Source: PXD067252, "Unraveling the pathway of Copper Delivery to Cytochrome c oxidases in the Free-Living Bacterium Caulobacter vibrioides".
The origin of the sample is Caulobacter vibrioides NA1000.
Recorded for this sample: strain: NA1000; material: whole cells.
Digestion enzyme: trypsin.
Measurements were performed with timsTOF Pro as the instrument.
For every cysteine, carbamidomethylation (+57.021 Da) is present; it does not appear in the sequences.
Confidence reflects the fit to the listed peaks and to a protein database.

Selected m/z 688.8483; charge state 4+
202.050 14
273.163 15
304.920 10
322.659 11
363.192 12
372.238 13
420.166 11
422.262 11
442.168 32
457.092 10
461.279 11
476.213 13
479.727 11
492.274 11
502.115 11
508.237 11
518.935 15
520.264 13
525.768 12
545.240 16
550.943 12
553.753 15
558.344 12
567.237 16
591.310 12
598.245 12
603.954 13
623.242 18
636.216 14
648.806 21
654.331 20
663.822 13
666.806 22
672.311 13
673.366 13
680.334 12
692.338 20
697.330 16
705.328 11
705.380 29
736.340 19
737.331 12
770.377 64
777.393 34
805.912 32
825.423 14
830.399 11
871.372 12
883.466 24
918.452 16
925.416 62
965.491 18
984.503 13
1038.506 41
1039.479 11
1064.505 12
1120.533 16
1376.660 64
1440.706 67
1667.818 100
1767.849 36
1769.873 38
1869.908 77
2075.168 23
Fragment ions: y7 = 705.380; y13²⁺ = 692.338; y14 = 1440.706; y15²⁺ = 777.393; y16²⁺ = 805.912; y17 = 1667.818; y19 = 1869.908; b4 = 508.237; b6 = 770.377; b7 = 883.466; b8 = 984.503; y17-H2O²⁺ = 825.423
Putative peptide: TKYDYVITTGGIGPTHDDITADSIAK - probable, 90%
Modifications: none; Calculated monoisotopic mass: 2751.3603 Da; Error: +1.4 ppm; Intensity explained: 35%; Bonds covered: 10 of 25; Taxon: Caulobacter vibrioides; Precursor neutral mass: 2751.364 Da; Order not shown by the fragments: T1-D4, Y5-V6, P14-I19, T20-K26